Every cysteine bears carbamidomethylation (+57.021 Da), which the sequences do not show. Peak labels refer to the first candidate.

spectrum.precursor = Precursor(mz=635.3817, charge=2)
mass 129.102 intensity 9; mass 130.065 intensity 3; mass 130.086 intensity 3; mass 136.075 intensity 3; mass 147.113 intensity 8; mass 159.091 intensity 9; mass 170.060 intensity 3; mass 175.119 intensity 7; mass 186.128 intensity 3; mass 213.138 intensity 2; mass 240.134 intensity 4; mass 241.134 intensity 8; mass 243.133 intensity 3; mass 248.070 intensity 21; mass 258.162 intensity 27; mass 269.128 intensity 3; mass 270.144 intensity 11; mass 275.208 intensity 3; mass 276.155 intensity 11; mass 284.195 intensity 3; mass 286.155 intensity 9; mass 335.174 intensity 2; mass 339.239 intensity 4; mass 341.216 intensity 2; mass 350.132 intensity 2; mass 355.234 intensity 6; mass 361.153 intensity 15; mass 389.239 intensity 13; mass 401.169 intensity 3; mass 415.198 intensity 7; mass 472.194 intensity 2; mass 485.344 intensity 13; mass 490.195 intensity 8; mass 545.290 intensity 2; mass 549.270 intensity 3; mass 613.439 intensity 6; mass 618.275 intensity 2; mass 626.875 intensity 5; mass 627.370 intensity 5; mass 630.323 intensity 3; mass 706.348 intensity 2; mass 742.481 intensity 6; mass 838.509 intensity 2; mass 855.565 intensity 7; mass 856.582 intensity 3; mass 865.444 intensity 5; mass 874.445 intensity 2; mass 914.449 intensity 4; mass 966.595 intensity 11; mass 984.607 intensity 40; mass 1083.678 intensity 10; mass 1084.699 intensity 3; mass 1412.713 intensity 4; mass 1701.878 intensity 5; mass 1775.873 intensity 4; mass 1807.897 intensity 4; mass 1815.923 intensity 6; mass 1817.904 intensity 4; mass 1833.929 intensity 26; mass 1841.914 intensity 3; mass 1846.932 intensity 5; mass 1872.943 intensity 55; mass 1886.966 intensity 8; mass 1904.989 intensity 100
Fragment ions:
y_1	147.113
y_2	275.208
y_4	485.344
y_5	613.439
y_6	742.481
y_7	855.565
y_8	984.607
y_9	1083.678
b_2	286.155
b_3	415.198
y_1-H2O	129.102
y_1-NH3	130.086
y_8-H2O	966.595
b_7-NH3	865.444
a_2	258.162
precursor-NH3²⁺	626.875
int(KPL)	339.239
imm. W	159.091
Leading candidate: WVELEKPLKK
Est. probability: 99%
Molecular formula: C61H100N14O15
Calculated mass: 1268.7493 Da
Mass error: -0.3 ppm
Matched intensity: 32%

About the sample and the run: Proteolysis: trypsin. MS instrument: Orbitrap Fusion Lumos.